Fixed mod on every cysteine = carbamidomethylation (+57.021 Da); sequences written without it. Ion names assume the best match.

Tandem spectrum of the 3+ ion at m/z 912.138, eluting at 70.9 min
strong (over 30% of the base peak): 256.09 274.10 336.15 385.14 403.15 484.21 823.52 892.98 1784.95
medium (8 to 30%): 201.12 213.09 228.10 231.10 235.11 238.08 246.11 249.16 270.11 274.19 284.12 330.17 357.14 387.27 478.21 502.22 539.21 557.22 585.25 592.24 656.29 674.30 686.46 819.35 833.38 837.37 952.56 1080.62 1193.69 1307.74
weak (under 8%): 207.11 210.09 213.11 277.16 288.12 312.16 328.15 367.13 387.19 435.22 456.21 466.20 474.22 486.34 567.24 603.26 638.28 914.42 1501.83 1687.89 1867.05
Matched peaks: 256.09 -> b3-H2O | 385.14 -> b4-H2O | 1784.95 -> y16 | 403.15 -> b4 | 336.15 -> int TAY | 892.98 -> y16++ | 274.10 -> b3 | 823.52 -> y7 | 484.21 -> b5-H2O | 1307.74 -> y11 | 656.29 -> b7-H2O | 387.27 -> y3 | 952.56 -> y8 | 1080.62 -> y9 | 1193.69 -> y10 | 478.21 -> int PGEGH | 585.25 -> b6-H2O | 819.35 -> b8-H2O | 686.46 -> y6 | 249.16 -> int YI-CO | 213.09 -> int TE-H2O | 837.37 -> b8 | 274.19 -> y2 | 246.11 -> a3 | 270.11 -> int GTE-H2O | 201.12 -> int VT | 502.22 -> b5 | 674.30 -> b7 | 284.12 -> int PGE | 235.11 -> int AY | 231.10 -> int TE | 330.17 -> int TEV | 288.12 -> int GTE | 277.16 -> int YI | 603.26 -> b6 | 1501.83 -> y13 | 312.16 -> int TEV-H2O | 1687.89 -> y15 | 486.34 -> y4 | 387.19 -> int GTEV | 435.22 -> int VTAY | 207.11 -> int AY-CO
Call: N[+0.9840]GTEVTAYIPGEGHNLQEHSLVLVR
Conf.: confident
Other candidates: none found
Modifications: deamidation on N1
Formula: C119H188N34O40
Theoretical neutral mass: 2733.3722 Da
Precursor neutral mass: 2733.392 Da
Residues the ladder does not order: N1-T3, G11-E12, G13-H14, S20-L21, V24-R25

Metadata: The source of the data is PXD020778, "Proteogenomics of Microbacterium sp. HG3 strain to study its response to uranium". The biological source of the sample is Microbacterium sp. Experimental condition: strain: HG3. Cleavage enzyme: trypsin. Instrument of acquisition: Q Exactive HF.